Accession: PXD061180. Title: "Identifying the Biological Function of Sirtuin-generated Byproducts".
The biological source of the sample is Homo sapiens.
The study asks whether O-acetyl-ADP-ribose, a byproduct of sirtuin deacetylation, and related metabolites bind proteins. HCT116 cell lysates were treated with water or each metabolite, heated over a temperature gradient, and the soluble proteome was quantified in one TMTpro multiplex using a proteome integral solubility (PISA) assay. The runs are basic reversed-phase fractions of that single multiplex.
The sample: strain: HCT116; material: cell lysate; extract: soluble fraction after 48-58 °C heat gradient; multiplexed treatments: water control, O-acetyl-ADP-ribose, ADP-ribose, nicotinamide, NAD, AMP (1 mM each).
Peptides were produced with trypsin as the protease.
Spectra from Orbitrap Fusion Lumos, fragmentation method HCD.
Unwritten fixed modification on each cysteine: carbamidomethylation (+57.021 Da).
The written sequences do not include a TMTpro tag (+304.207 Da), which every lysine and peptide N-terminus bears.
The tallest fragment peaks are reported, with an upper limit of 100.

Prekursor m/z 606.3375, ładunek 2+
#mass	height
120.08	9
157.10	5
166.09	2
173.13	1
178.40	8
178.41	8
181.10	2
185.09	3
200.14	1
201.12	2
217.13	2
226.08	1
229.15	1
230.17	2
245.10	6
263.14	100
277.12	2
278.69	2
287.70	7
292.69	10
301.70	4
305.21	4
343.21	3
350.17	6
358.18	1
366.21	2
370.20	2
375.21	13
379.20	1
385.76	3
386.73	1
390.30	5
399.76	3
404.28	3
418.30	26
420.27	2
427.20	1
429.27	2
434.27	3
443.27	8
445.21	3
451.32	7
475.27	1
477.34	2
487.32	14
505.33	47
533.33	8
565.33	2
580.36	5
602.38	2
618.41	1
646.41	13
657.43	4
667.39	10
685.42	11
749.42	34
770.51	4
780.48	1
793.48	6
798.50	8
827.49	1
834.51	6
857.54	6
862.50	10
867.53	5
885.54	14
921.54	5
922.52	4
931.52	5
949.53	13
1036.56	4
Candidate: ISPM[+15.9949]LSPF 99%
PTMs: oxidation on M4; Calculated monoisotopic mass: 1210.6592 Da; Intensity explained: 66%; Bond coverage: 7 of 7; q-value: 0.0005; Taxon: Homo sapiens
Fragment assignments:
120.08,imm(F)
157.10,internal SP-CO
166.09,y1
173.13,internal LS-CO
185.09,internal SP
201.12,internal LS
245.10,internal PM[+15.9949]
263.14,y2
305.21,intact tag
350.17,y3
358.18,internal PM[+15.9949]L
390.30,a1
418.30,b1
445.21,internal SPM[+15.9949]L
477.34,a2
487.32,b2-H2O
505.33,b2
602.38,b3
685.42,b4-CH4SO
749.42,b4
798.50,b5-CH4SO
834.51,a5
862.50,b5
885.54,b6-CH4SO
921.54,a6
931.52,b6-H2O
949.53,b6